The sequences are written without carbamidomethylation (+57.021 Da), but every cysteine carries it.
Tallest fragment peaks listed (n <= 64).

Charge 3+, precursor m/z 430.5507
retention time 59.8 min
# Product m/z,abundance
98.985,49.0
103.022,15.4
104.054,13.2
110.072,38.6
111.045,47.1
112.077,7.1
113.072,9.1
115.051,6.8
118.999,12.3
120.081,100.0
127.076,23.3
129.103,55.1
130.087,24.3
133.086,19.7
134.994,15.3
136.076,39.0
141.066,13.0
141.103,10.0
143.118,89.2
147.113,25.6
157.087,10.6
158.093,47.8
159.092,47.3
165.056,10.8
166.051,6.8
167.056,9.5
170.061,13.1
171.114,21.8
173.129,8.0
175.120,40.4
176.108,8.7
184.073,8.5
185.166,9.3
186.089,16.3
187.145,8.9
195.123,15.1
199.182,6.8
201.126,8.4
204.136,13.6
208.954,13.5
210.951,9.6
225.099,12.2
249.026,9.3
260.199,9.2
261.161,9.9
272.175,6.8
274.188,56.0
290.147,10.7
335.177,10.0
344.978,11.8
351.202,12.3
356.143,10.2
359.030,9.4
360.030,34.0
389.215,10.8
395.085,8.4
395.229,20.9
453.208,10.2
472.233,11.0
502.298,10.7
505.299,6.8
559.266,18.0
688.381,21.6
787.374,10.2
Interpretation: NAGIFDISHMGK
Assignment confidence: 0.99
Mods: none
Calculated mass: 1288.6234 Da
Precursor error: +5.3 ppm
Share of listed intensity explained: 33%
Bond coverage: 7 of 11
Residues the ladder does not order: N1-A2, G3-F5, D6-I7
Peak labels:
104.054  immonium M
110.072  immonium H
120.081  immonium F
129.103  y1-H2O
130.087  y1-NH3
147.113  y1
158.093  a2
186.089  b2
204.136  y2
225.099  b3-H2O
335.177  y3
356.143  internal SHM
453.208  internal DISH
472.233  y4
559.266  y5
787.374  y7

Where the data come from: Organisms in this study: Candidatus Kuenenia stuttgartensis and Candidatus Brocadia sapporoensis. Sample details: material: enrichment culture biomass. The enzyme used for digestion was trypsin. Mass spectrometer: Q Exactive. Fragmentation method: HCD.